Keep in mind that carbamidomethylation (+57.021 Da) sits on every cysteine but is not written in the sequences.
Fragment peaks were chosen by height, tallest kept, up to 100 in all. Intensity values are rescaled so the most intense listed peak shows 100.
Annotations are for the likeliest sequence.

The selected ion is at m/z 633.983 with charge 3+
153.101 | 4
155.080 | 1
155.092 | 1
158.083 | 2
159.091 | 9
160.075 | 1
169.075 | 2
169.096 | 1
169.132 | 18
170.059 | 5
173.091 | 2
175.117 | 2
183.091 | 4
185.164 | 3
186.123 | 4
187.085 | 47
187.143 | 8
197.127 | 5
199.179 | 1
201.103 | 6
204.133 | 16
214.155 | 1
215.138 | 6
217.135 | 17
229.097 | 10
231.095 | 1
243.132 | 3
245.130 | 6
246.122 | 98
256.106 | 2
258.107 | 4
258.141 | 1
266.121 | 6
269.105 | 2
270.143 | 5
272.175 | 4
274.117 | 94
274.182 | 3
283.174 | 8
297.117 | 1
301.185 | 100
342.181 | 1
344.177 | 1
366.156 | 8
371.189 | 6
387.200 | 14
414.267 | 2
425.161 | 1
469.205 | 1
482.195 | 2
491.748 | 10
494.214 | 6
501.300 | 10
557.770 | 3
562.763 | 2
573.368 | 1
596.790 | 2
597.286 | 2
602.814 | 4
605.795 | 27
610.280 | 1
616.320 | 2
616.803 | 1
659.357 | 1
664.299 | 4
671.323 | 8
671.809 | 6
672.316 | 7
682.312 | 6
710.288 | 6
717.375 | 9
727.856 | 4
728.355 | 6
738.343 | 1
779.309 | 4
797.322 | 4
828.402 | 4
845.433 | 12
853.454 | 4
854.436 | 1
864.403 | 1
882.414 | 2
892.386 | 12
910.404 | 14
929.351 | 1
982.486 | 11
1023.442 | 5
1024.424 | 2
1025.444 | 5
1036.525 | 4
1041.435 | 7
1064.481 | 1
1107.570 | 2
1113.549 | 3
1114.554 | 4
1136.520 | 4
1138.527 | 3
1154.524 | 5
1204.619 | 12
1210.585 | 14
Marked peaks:
301.185	y3
605.795	y11^2
204.133	y2
1210.585	y11
845.433	y8
982.486	y9
501.300	y5
491.748	y9^2
159.091	W immonium
717.375	y7
366.156	PMH internal
283.174	y3-H2O
671.323	y12^2
672.316	b5-H2O
728.355	y13^2 13C
710.288	PMHQTD internal
494.214	PMHQ internal
727.856	y13^2
828.402	y8-NH3
186.123	y2-H2O
597.286	y11-NH3^2
616.320	y6
482.195	HQTD internal
414.267	y4
596.790	y11-H2O^2
342.181	LMP internal
Best match: RSW[Oxidation]LMPMHQTDSLPGK, low; or RSWLM[Oxidation]PMHQTDSLPGK, low
These differ only in where the modification sits.

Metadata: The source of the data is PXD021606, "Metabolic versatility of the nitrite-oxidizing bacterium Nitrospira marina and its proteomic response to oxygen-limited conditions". Taxon: Nitrospira marina Nb-295. Experimental condition: strain: Nb-295; material: cells. Digestion was done with trypsin. Mass spectrometer used: Q Exactive.